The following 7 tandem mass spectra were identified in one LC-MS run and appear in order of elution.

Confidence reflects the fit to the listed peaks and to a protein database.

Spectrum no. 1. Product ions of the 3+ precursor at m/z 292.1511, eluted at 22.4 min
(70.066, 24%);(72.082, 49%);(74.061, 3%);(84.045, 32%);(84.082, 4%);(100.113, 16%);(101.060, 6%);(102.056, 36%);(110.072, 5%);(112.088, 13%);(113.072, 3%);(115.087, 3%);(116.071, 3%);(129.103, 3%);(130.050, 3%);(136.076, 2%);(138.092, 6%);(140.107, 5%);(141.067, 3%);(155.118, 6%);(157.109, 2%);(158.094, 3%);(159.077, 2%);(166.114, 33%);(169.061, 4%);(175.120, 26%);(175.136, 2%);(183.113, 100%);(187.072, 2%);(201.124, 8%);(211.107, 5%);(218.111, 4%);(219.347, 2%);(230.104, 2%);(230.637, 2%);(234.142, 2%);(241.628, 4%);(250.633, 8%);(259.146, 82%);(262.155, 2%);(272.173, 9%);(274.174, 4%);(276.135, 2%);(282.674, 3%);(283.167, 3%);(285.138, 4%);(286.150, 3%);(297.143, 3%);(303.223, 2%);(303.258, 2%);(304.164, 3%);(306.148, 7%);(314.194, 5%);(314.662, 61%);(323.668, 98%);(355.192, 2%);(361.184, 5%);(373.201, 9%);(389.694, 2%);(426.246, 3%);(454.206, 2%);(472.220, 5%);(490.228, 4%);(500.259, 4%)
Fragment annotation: 175.120 [y1 +R], 166.114 [y2²⁺ +R], 230.637 [y3²⁺ +E], 259.146 [y4²⁺ +G], 323.668 [y5²⁺ +E], 373.201 [y6²⁺ +V], 157.109 [y1-H2O], 158.094 [y1-NH3], 314.194 [y2-NH3], 500.259 [y4-NH3], 250.633 [y4-NH3²⁺], 314.662 [y5-H2O²⁺], 211.107 [b2-H2O], 102.056 [a1], 201.124 [a2], 286.150 [precursor-H2O³⁺], 159.077 [int EG-CO], 169.061 [int EG-H2O], 187.072 [int EG], 472.220 [int EGER], 72.082 [V immonium], 84.045 [E-H2O immonium], 112.088 [R-NH3 immonium]
Top candidate: EVEGERR
Estimated probability: 0.99
PTMs: none; Precursor error: +1.2 ppm; Intensity explained: 65%

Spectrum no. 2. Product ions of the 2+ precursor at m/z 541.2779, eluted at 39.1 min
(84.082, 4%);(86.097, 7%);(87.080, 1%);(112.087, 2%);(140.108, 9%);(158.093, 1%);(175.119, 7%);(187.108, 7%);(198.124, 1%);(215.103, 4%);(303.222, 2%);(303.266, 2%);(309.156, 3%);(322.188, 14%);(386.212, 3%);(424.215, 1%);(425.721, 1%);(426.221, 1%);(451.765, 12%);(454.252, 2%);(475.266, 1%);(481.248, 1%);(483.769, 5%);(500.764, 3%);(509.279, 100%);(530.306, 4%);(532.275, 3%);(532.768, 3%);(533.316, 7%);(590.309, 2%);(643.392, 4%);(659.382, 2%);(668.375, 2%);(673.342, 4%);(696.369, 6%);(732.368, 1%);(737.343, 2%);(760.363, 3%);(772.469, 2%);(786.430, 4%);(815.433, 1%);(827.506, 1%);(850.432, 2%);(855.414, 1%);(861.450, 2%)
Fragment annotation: 175.119 [y1 +R], 322.188 [y2 +F], 483.769 [y7²⁺], 215.103 [b2 +DV], 760.363 [b6], 158.093 [y1-NH3], 590.309 [y4-NH3], 737.343 [y5-NH3], 850.432 [y6-NH3], 425.721 [y6-NH3²⁺], 451.765 [y7-CH4SO²⁺], 696.369 [b6-CH4SO], 187.108 [a2], 732.368 [a6], 509.279 [precursor-CH4SO²⁺], 532.275 [precursor-H2O²⁺], 532.768 [precursor-NH3²⁺], 86.097 [L/I immonium], 112.087 [R-NH3 immonium]
Top candidate: DVIM(ox)REFR
Estimated probability: 0.98
PTMs: oxidation on M4; Precursor error: +2.4 ppm; Intensity explained: 73%

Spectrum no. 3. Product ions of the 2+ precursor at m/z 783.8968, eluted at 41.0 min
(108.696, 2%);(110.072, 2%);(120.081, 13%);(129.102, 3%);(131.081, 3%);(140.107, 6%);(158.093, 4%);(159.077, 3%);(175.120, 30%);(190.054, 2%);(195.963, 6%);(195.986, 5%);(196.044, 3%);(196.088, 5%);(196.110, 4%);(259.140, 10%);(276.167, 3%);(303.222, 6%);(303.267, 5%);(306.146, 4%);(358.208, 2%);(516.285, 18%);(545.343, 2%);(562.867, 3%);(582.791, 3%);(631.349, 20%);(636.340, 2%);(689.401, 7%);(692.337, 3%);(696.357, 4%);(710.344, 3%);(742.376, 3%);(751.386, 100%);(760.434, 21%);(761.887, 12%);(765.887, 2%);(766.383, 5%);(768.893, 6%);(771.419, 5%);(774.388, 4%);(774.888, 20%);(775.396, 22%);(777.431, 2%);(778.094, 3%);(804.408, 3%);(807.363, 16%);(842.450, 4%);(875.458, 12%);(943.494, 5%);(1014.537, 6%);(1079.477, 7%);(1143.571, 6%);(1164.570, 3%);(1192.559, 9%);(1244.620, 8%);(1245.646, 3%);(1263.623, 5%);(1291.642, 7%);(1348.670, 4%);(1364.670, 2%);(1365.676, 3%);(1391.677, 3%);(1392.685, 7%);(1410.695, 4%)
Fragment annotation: 175.120 [y1 +R], 276.167 [y2 +T], 545.343 [y5 +GLV], 689.401 [y7 +GS], 760.434 [y8 +A], 875.458 [y9 +D], 516.285 [y10²⁺ +R], 159.077 [b2 +SA], 306.146 [b3 +F], 692.337 [b6 +TER], 807.363 [b7 +D], 1079.477 [b11], 1192.559 [b12 +L], 1291.642 [b13 +V], 1392.685 [b14 +T], 158.093 [y1-NH3], 259.140 [y2-NH3], 358.208 [y3-NH3], 1014.537 [y10-NH3], 1143.571 [y11-NH3], 1244.620 [y12-NH3], 1391.677 [y13-NH3], 696.357 [y13-NH3²⁺], 131.081 [a2], 1164.570 [a12], 774.888 [precursor-H2O²⁺], 775.396 [precursor-NH3²⁺], 120.081 [F immonium]
Top candidate: SAFTERDAGSGLVTR
Estimated probability: 0.99
PTMs: none; Precursor error: -0.5 ppm; Intensity explained: 50%; Protein match: Chitobiosyldiphosphodolichol beta-mannosyltransferase (ALG1, Q9BT22); Residues: 258-272

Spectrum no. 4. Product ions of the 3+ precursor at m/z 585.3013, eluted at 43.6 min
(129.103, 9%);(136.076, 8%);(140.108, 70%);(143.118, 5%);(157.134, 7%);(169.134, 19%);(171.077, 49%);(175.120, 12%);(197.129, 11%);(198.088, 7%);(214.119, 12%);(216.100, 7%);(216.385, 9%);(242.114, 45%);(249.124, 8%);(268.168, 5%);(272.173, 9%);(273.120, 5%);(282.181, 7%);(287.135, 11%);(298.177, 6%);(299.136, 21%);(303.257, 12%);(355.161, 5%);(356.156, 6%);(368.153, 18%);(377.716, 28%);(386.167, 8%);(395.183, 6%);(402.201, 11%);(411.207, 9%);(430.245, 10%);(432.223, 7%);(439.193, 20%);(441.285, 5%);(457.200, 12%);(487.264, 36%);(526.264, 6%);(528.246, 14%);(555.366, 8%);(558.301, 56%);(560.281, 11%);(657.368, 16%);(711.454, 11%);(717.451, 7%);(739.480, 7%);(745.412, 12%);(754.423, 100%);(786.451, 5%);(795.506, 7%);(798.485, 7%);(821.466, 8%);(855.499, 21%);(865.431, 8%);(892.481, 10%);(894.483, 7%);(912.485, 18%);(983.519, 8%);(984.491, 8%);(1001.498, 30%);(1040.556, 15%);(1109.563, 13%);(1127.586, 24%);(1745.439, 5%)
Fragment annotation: 175.120 [y1 +R], 430.245 [y4 +PTG], 487.264 [y5 +G], 558.301 [y6 +A], 657.368 [y7 +V], 754.423 [y8 +P], 377.716 [y8²⁺], 912.485 [y10 +GT], 983.519 [y11 +A], 1040.556 [y12 +G], 1127.586 [y13 +S], 171.077 [b2 +(ac)-AG], 242.114 [b3 +A], 299.136 [b4 +G], 386.167 [b5 +S], 457.200 [b6 +A], 528.246 [b7 +A], 894.483 [y10-H2O], 1109.563 [y13-H2O], 368.153 [b5-H2O], 439.193 [b6-H2O], 214.119 [a3], 169.134 [int PV-CO], 197.129 [int PV], 198.088 [int AGS-H2O], 216.100 [int AGS], 268.168 [int PVA], 273.120 [int GAGS], 287.135 [int AGSA], 298.177 [int TPV]
Top candidate: (ac)-AGAGSAAVSGAGTPVAGPTGR
Estimated probability: 0.99
PTMs: acetylation on the N-terminus; Precursor error: +3.8 ppm; Intensity explained: 63%; Protein match: SNARE-associated protein Snapin (SNAPIN, O95295); Residues: 2-22

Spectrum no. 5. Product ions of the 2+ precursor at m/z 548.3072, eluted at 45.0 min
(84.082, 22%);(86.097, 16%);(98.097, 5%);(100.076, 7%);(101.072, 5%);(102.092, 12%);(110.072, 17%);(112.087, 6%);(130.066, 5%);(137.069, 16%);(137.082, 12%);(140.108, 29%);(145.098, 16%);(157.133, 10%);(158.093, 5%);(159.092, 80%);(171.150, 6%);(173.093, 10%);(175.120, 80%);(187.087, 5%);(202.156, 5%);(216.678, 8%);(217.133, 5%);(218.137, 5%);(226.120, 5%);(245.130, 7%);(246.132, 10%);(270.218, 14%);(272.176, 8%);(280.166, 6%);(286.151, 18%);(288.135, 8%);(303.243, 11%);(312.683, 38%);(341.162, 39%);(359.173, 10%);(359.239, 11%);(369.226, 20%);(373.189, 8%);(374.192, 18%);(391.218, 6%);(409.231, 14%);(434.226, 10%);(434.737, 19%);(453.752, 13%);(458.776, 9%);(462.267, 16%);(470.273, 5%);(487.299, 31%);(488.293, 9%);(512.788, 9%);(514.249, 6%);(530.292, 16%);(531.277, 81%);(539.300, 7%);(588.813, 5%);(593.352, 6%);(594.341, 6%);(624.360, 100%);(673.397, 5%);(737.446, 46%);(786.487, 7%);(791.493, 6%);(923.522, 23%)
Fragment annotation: 175.120 [y1 +R], 359.239 [y3 +AL], 487.299 [y4 +Q], 624.360 [y5 +H], 312.683 [y5²⁺], 737.446 [y6 +L], 369.226 [y6²⁺], 923.522 [y7 +W], 462.267 [y7²⁺], 512.788 [y8²⁺ +T], 173.093 [b2 +AT], 359.173 [b3 +W], 158.093 [y1-NH3], 470.273 [y4-NH3], 453.752 [y7-NH3²⁺], 341.162 [b3-H2O], 145.098 [a2], 539.300 [precursor-H2O²⁺], 288.135 [int TW], 86.097 [L/I immonium], 101.072 [Q immonium], 110.072 [H immonium], 112.087 [R-NH3 immonium], 159.092 [W immonium]
Top candidate: ATWLHQALR
Estimated probability: 0.99
PTMs: none; Precursor error: +1.2 ppm; Intensity explained: 57%; Protein match: C-terminal-binding protein 1 (CTBP1, Q13363); Residues: 143-151

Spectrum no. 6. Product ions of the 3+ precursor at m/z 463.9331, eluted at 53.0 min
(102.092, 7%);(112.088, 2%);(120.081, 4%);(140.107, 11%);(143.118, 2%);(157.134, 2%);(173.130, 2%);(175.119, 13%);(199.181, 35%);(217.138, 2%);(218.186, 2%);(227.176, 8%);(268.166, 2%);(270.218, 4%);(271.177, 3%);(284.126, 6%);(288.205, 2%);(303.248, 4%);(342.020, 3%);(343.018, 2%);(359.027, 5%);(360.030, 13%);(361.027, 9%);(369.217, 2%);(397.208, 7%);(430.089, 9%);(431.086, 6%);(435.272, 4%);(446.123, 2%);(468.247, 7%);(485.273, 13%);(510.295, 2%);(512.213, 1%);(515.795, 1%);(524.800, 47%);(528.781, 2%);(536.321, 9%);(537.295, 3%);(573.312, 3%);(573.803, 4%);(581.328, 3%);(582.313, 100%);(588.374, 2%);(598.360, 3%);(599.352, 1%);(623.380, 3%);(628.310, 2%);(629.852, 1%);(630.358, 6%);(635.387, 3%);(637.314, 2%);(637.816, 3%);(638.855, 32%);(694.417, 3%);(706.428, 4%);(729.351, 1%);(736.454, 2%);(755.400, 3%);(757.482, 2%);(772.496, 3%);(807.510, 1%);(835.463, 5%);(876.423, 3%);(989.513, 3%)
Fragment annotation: 175.119 [y1 +R], 288.205 [y2 +L], 435.272 [y3 +F], 536.321 [y4 +T], 635.387 [y5 +V], 706.428 [y6 +A], 835.463 [y7 +E], 524.800 [y9²⁺ +GR], 582.313 [y10²⁺ +D], 638.855 [y11²⁺ +I], 227.176 [b2 +LI], 755.400 [b7], 271.177 [y2-NH3], 515.795 [y9-H2O²⁺], 573.312 [y10-H2O²⁺], 573.803 [y10-NH3²⁺], 629.852 [y11-H2O²⁺], 199.181 [a2], 112.088 [R-NH3 immonium], 120.081 [F immonium]
Top candidate: LIDGREAVTFLR
Estimated probability: 0.99
PTMs: none; Precursor error: -0.1 ppm; Intensity explained: 62%; Protein match: Dihydrolipoyllysine-residue succinyltransferase component of 2-oxoglutarate dehydrogenase complex, mitochondrial (DLST, P36957); Residues: 426-437

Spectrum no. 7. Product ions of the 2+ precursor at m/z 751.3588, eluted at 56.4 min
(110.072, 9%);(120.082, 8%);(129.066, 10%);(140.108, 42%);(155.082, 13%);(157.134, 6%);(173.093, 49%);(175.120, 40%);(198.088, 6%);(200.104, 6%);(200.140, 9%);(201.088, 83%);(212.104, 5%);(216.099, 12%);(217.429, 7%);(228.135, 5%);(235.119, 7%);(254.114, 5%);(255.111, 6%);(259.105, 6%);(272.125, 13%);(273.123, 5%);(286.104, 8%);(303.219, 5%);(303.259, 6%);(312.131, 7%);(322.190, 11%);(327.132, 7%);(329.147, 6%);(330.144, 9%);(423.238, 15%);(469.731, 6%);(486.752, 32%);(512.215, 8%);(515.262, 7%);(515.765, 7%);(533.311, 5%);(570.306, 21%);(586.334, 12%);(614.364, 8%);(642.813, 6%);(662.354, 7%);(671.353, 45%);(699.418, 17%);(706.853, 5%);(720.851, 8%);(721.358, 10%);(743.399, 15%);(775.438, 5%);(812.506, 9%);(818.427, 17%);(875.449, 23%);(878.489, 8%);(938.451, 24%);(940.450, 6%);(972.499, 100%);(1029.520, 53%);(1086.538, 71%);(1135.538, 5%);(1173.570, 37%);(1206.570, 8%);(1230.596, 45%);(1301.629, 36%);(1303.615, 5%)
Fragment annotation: 175.120 [y1 +R], 322.190 [y2 +F], 423.238 [y3 +T], 570.306 [y4 +F], 671.353 [y5 +T], 818.427 [y6 +F], 875.449 [y7 +G], 972.499 [y8 +P], 486.752 [y8²⁺], 1029.520 [y9 +G], 515.262 [y9²⁺], 1086.538 [y10 +G], 1173.570 [y11 +S], 1230.596 [y12 +G], 1301.629 [y13 +A], 201.088 [b2 +AE], 272.125 [b3 +A], 329.147 [b4 +G], 642.813 [y13-NH3²⁺], 254.114 [b3-H2O], 512.215 [b7-H2O], 173.093 [a2], 129.066 [int AG], 155.082 [int GP], 198.088 [int AGS-H2O], 212.104 [int GGP], 216.099 [int AGS], 259.105 [int GSGG], 273.123 [int AGSG], 120.082 [F immonium], 515.765 [y9²⁺ 13C]
Top candidate: AEAGSGGPGFTFTFR
Estimated probability: 0.99
PTMs: none; Precursor error: +2.2 ppm; Intensity explained: 72%; Protein match: DnaJ homolog subfamily B member 2 (DNAJB2, P25686); Residues: 83-97

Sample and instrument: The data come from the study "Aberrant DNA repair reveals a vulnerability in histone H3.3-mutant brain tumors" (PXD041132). Species sampled: Homo sapiens. Conditions of this sample: strain: U2OS; material: cells (histone gel bands from total extract). The proteins were cleaved with trypsin. These are HCD spectra acquired on Q Exactive HF.